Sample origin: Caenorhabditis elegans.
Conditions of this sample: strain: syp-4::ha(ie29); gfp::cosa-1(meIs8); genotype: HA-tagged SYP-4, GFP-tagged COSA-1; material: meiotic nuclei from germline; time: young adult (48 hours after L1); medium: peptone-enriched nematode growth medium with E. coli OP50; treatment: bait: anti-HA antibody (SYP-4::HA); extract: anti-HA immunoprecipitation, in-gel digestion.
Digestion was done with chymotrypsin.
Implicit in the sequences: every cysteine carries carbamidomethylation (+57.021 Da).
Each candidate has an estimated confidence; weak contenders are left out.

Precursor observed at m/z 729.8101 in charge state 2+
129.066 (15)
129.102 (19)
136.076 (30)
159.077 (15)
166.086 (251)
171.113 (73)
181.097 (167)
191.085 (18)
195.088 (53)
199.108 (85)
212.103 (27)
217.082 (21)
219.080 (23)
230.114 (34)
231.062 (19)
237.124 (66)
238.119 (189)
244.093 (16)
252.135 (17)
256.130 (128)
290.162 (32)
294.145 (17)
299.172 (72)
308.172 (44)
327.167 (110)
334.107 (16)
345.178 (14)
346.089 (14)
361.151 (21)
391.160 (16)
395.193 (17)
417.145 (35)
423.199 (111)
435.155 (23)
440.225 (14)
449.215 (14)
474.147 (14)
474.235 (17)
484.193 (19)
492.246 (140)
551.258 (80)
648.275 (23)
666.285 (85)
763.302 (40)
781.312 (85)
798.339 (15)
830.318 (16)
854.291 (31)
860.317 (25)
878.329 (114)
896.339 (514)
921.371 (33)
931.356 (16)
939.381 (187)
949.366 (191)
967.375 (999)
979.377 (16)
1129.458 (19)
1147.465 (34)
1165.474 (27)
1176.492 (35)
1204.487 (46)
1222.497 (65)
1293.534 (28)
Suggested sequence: HGLDQDDDAPTGAF
Confidence: 99%
Mods: none | Explained intensity: 89% | Cleavages seen: 12 of 13 | Protein's organism: Caenorhabditis elegans | Precursor neutral mass: 1457.606 Da
Peak assignments:
129.066 (15) "int(GA)"
129.102 (19) "n/a"
136.076 (30) "n/a"
159.077 (15) "int(TG)"
166.086 (251) "y1"
171.113 (73) "int(GL)"
181.097 (167) "int(PT-H2O)"
191.085 (18) "n/a"
195.088 (53) "b2"
199.108 (85) "int(PT)"
212.103 (27) "int(TGA-H2O)"
217.082 (21) "n/a"
219.080 (23) "n/a"
230.114 (34) "int(TGA)"
231.062 (19) "int(DD)"
237.124 (66) "y2"
238.119 (189) "int(PTG-H2O)"
244.093 (16) "int(DQ)"
252.135 (17) "n/a"
256.130 (128) "int(PTG)"
290.162 (32) "b3-H2O"
294.145 (17) "y3"
299.172 (72) "n/a"
308.172 (44) "b3"
327.167 (110) "int(APTG)"
334.107 (16) "n/a"
345.178 (14) "n/a"
346.089 (14) "int(DDD)"
361.151 (21) "n/a"
391.160 (16) "b7 2+"
395.193 (17) "y4"
417.145 (35) "n/a"
423.199 (111) "b4"
435.155 (23) "n/a"
440.225 (14) "n/a"
449.215 (14) "n/a"
474.147 (14) "int(DQDD)"
474.235 (17) "y5-H2O"
484.193 (19) "b9 2+"
492.246 (140) "y5"
551.258 (80) "b5"
648.275 (23) "b6-H2O"
666.285 (85) "b6"
763.302 (40) "b7-H2O"
781.312 (85) "b7"
798.339 (15) "n/a"
830.318 (16) "n/a"
854.291 (31) "n/a"
860.317 (25) "n/a"
878.329 (114) "b8-H2O"
896.339 (514) "b8"
921.371 (33) "n/a"
931.356 (16) "n/a"
939.381 (187) "a9"
949.366 (191) "b9-H2O"
967.375 (999) "b9"
979.377 (16) "n/a"
1129.458 (19) "n/a"
1147.465 (34) "b11-H2O"
1165.474 (27) "b11"
1176.492 (35) "n/a"
1204.487 (46) "b12-H2O"
1222.497 (65) "b12"
1293.534 (28) "b13"